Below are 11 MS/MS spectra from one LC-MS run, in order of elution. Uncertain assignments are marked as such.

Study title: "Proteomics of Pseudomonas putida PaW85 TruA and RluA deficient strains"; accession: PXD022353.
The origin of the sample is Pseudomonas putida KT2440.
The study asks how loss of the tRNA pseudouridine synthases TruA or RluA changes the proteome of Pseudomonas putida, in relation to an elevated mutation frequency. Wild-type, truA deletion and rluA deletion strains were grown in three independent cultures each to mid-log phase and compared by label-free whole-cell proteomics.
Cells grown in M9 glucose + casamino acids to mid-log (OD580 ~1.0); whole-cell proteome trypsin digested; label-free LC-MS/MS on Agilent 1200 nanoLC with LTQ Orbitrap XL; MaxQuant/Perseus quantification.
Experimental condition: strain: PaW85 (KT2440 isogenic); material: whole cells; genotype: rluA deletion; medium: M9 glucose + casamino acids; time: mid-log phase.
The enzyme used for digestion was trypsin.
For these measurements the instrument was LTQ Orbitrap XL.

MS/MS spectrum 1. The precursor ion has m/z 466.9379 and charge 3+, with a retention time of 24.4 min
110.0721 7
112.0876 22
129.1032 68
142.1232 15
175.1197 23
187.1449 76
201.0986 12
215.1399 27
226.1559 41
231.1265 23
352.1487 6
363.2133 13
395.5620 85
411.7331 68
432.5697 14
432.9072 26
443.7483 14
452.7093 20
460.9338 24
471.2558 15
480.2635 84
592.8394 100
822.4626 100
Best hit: LTPKHPSTHKPR
Confidence: 90%
Error: +1.9 ppm
Bond coverage: 5 of 11
Neutral mass: 1397.792 Da
Fragment ions: 110.0721 immonium H; 112.0876 immonium R-NH3; 175.1197 y1; 187.1449 a2; 215.1399 b2; 226.1559 int. PK; 363.2133 y9+++; 395.5620 y10+++; 411.7331 y7++; 460.9338 precursor-H2O+++; 471.2558 y8-H2O++; 480.2635 y8++; 592.8394 y10++; 822.4626 y7

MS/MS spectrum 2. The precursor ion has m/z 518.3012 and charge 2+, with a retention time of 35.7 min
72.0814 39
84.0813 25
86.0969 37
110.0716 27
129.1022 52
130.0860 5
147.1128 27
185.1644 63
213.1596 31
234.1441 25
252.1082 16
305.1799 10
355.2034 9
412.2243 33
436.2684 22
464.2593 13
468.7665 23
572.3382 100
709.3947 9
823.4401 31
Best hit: VLNHPAVASK
Confidence: 99%
Error: +0.5 ppm
Bond coverage: 7 of 9
Neutral mass: 1034.588 Da
Fragment ions: 72.0814 immonium V; 84.0813 immonium K-NH3; 86.0969 immonium L/I; 110.0716 immonium H; 129.1022 y1-H2O; 130.0860 y1-NH3; 147.1128 y1; 185.1644 a2; 213.1596 b2; 234.1441 y2; 252.1082 int. NH; 305.1799 y3; 355.2034 y7++; 412.2243 y8++; 436.2684 a4; 464.2593 b4; 468.7665 y9++; 572.3382 y6; 709.3947 y7; 823.4401 y8

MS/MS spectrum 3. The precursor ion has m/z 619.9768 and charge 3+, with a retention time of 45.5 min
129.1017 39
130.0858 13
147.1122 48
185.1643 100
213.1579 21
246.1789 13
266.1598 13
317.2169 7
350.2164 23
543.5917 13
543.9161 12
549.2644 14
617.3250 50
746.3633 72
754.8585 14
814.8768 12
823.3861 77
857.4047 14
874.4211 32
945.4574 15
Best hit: IVHKFC[Carbamidomethyl]QAQEGNEAVK
Confidence: 99%
Error: -6.3 ppm
Bond coverage: 9 of 15
Neutral mass: 1856.909 Da
Fragment ions: 129.1017 y1-H2O; 130.0858 y1-NH3; 147.1122 y1; 185.1643 a2; 213.1579 b2; 246.1789 y2; 266.1598 int. HK; 317.2169 y3; 350.2164 b3; 617.3250 y6; 746.3633 y7; 754.8585 y13++; 814.8768 y14-NH3++; 823.3861 y14++; 874.4211 y8; 945.4574 y9

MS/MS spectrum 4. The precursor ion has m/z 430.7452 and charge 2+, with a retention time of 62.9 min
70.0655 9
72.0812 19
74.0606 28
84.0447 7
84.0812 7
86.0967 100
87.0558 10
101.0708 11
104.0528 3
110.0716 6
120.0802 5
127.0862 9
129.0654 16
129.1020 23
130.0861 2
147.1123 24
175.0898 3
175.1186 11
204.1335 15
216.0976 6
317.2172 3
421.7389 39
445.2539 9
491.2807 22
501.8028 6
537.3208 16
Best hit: QGALSSLGK
Confidence: 99%
Error: -0.6 ppm
Bond coverage: 4 of 8
Neutral mass: 859.476 Da
Fragment ions: 84.0447 immonium Q-NH3; 84.0812 immonium K-NH3; 86.0967 immonium L/I; 101.0708 a1; 129.0654 int. GA; 129.1020 y1-H2O; 130.0861 y1-NH3; 147.1123 y1; 204.1335 y2; 317.2172 y3; 421.7389 precursor-H2O++; 491.2807 y5

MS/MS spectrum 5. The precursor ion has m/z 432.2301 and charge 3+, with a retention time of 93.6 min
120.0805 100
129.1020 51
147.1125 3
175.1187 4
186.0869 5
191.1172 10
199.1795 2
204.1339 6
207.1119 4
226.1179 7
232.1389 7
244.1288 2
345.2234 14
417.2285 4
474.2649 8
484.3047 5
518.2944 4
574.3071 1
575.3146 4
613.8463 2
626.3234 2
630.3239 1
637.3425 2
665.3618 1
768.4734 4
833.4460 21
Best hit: FADKPAFSNLGK
Confidence: 99%
Error: -2.5 ppm
Bond coverage: 6 of 11
Neutral mass: 1293.668 Da
Fragment ions: 120.0805 immonium F; 129.1020 y1-H2O; 147.1125 y1; 191.1172 a2; 204.1339 y2; 244.1288 int. DK; 417.2285 y8++; 518.2944 y5; 574.3071 y11++; 630.3239 b6; 665.3618 y6; 833.4460 y8

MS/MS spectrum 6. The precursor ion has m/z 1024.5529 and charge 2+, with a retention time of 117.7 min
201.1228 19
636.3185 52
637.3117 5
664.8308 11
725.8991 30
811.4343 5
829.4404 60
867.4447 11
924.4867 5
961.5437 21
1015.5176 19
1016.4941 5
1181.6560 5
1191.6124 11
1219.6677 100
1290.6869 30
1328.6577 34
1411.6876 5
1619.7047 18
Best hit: TVINSDKAPAAIGTYSQAIK
Confidence: 60%
Alternative assignments: anything else (prob. 40%)
Neutral mass: 2047.091 Da
Fragment ions: 201.1228 b2; 811.4343 b8-H2O; 829.4404 b8; 867.4447 y8; 924.4867 y18++; 1181.6560 b12; 1219.6677 y12; 1290.6869 y13

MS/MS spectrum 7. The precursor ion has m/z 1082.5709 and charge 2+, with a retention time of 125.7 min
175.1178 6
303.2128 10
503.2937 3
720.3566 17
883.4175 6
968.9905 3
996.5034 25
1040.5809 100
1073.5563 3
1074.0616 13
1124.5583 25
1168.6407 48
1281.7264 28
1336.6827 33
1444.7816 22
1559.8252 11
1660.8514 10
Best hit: VKEFTDYIQPNVQVAEKR
Confidence: 99%
Error: -2.4 ppm
Bond coverage: 10 of 17
Neutral mass: 2163.127 Da
Fragment ions: 175.1178 y1; 303.2128 y2; 503.2937 y4; 720.3566 b6; 883.4175 b7; 968.9905 y16++; 996.5034 b8; 1040.5809 y9; 1073.5563 precursor-H2O++; 1074.0616 precursor-NH3++; 1124.5583 b9; 1168.6407 y10; 1281.7264 y11; 1444.7816 y12; 1559.8252 y13; 1660.8514 y14

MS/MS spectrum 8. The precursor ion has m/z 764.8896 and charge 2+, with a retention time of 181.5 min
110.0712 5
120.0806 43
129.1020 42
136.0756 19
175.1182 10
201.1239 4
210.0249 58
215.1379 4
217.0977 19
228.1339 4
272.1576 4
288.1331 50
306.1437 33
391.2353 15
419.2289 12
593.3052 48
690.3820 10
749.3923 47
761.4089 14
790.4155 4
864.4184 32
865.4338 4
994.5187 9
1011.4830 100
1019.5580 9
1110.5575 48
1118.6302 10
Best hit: FSALVFDGVPASYR
Confidence: 99%
Error: -4.9 ppm
Bond coverage: 7 of 13
Neutral mass: 1527.765 Da
Fragment ions: 120.0806 immonium F; 136.0756 immonium Y; 175.1182 y1; 217.0977 b2-H2O; 272.1576 int. SAL; 288.1331 b3-H2O; 306.1437 b3; 391.2353 a4; 419.2289 b4; 593.3052 y5; 749.3923 y7; 864.4184 y8; 1011.4830 y9; 1110.5575 y10

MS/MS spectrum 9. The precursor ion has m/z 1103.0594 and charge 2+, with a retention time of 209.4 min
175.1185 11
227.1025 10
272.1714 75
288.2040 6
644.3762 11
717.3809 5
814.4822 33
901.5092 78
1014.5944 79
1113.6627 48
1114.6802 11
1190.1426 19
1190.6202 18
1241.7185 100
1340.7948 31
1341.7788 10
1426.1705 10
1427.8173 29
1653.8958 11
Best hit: SYDEGPESVQVLSGLNLELR
Confidence: 90%
Error: +3.7 ppm
Bond coverage: 11 of 19
Neutral mass: 2204.104 Da
Fragment ions: 175.1185 y1; 227.1025 int. PE; 288.2040 y2; 644.3762 y5; 814.4822 y7; 901.5092 y8; 1014.5944 y9; 1113.6627 y10; 1241.7185 y11; 1340.7948 y12; 1427.8173 y13; 1653.8958 y15

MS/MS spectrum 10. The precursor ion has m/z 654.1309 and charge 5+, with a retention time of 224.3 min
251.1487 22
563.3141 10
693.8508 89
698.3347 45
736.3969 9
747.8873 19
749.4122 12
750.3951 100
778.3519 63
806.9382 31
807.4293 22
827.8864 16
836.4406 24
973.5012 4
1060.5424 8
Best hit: LHETLQELGHLDLIVC[Carbamidomethyl]GFMSHSSVSTTVR
Confidence: 85%
Alternative assignments: anything else (prob. 15%)
Error: -1.3 ppm
Bond coverage: 11 of 28
Neutral mass: 3265.618 Da
Fragment ions: 251.1487 b2; 563.3141 y5; 693.8508 b12++; 698.3347 y13++; 749.4122 y7; 750.3951 b13++; 778.3519 y14++; 806.9382 b14++; 827.8864 y15++; 836.4406 y8; 973.5012 y9; 1060.5424 y10

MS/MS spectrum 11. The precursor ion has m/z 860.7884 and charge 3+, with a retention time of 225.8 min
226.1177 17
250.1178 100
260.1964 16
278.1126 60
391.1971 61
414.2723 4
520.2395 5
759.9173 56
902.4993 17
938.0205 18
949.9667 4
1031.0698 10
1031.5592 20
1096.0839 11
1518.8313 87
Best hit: NYLEWATALPWGVYGKDKLDLK
Confidence: 90%
Error: +0.4 ppm
Bond coverage: 7 of 21
Neutral mass: 2579.343 Da
Fragment ions: 250.1178 a2; 260.1964 y2; 278.1126 b2; 391.1971 b3; 520.2395 b4; 759.9173 y13++; 902.4993 y16++; 938.0205 y17++; 1031.0698 y18++; 1518.8313 y13